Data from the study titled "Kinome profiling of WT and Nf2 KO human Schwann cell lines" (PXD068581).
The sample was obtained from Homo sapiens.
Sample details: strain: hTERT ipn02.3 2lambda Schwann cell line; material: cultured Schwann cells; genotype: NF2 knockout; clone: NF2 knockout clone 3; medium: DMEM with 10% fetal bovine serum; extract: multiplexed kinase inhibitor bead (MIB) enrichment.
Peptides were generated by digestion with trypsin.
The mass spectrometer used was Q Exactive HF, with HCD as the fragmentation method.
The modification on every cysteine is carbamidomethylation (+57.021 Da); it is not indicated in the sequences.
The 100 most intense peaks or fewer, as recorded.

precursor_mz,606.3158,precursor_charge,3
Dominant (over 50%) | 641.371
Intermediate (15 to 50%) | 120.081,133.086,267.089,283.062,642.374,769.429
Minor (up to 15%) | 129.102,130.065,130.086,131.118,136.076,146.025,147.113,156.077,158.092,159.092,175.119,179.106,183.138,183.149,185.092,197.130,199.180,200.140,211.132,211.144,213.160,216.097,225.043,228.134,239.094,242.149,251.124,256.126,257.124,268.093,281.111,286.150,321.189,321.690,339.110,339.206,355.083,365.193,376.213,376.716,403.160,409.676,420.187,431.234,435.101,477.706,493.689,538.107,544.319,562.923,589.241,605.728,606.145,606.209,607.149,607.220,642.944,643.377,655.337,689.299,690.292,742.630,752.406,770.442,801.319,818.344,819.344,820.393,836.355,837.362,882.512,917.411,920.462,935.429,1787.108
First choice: QQYWTEVLQPLQQR
How sure: 99%
Other candidates: -
Calculated monoisotopic mass: 1815.9268 Da
Precursor mass error: -0.7 ppm
Intensity explained: 52%
Bond coverage: 9 of 13
From protein: Exportin-4 (XPO4, Q9C0E2)
Location: 769-782
Measured neutral mass: 1815.926 Da
Order taken from the database: W4-E6
Peaks accounted for: y5 (641.371) | y5 isotope (642.374) | y6 (769.429) | y6-NH3 (752.406) | y5^2 (321.189) | y1 (175.119) | y3 (431.234) | imm Y (136.076) | y7 (882.512) | b6 (836.355) | b6-H2O (818.344) | imm W (159.092) | int PL (211.144) | b7 (935.429) | b2 (257.124) | int LQ (242.149) | b3 (420.187) | y5^2 isotope (321.690) | b5-NH3 (690.292) | b4-NH3 (589.241) | int PL-CO (183.149) | b3-NH3 (403.160) | b6 isotope (837.362) | int VL (213.160) | b6-H2O isotope (819.344) | b7-H2O (917.411) | y4 (544.319) | b5-H2O (689.299) | y5 2nd isotope (643.377) | y1-NH3 (158.092) | y2-NH3 (286.150)